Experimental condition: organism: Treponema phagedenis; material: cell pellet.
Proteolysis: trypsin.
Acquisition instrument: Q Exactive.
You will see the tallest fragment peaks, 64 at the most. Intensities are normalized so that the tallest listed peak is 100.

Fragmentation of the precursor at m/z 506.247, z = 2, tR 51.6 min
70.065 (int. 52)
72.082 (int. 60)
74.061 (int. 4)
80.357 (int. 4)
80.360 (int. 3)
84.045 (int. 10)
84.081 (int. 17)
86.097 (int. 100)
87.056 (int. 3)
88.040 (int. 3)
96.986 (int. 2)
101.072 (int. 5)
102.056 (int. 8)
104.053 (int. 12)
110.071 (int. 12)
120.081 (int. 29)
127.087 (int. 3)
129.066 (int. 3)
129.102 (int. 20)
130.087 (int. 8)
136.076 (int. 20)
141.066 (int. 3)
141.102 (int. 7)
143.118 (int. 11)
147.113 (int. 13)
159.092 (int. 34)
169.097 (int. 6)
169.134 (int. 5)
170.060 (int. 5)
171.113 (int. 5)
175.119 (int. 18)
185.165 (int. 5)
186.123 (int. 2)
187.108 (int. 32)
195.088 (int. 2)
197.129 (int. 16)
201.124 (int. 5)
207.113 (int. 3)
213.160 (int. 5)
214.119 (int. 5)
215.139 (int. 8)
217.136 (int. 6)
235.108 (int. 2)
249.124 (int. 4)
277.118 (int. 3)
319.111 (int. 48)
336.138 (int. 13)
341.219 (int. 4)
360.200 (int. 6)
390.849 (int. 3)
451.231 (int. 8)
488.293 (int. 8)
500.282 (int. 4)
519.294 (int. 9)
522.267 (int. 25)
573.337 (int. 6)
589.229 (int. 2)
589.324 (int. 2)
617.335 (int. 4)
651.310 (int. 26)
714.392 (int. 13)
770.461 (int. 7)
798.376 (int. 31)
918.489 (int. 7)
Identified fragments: 175.119 -> y1 | 451.231 -> y3 | 522.267 -> y4 | 651.310 -> y5 | 798.376 -> y6 | 214.119 -> b3 | 87.056 -> a2 | 186.123 -> a3 | 72.082 -> imm. V | 84.045 -> imm. E-H2O | 102.056 -> imm. E | 120.081 -> imm. F
Sequences that fit: {"GGVFEAFER": "98%"}
Molecular formula: C46H66N12O14
Theoretical neutral mass: 1010.4821 Da
Share of listed intensity explained: 28%
Cleavages seen: 5 of 8
Source protein: DUF3847 domain-containing protein (FUT82_10015, A0A0B7H0S7)
Order taken from the database: G1-V3, F7-E8